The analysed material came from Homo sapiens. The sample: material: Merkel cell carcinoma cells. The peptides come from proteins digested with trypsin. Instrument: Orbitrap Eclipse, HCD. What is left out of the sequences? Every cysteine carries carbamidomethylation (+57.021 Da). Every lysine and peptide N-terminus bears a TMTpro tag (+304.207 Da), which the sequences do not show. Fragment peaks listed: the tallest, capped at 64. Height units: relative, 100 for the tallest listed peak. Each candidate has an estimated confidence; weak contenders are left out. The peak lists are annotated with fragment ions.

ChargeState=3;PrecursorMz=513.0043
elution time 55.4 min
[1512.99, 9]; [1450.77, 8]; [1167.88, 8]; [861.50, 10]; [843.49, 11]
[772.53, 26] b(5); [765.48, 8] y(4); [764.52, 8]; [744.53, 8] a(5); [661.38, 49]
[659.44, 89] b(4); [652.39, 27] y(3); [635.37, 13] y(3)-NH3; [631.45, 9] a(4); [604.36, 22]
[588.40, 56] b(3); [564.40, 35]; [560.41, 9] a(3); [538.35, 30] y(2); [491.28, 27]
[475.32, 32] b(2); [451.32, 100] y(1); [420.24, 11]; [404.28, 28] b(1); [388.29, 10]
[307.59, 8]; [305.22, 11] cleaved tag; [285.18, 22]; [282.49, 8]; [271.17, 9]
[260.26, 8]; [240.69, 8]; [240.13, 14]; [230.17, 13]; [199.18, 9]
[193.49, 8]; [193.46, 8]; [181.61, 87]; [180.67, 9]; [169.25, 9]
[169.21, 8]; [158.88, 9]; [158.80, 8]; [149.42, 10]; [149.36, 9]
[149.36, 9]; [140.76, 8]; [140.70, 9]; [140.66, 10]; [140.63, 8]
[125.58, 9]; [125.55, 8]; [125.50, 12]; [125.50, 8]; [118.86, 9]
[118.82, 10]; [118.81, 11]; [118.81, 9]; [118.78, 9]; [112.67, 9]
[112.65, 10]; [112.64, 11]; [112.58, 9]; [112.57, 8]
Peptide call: VALALLNSK [almost certain, 99%]
PTMs: only the fixed ones
Chemical formula: C58[13C]14H127N13[15N]4O18
Calculated monoisotopic mass: 1535.9896 Da
Error: +0.9 ppm
Backbone bonds with an ion: 8 of 8
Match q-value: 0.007
Species: Homo sapiens
Measured neutral mass: 1535.991 Da
Order taken from the database: none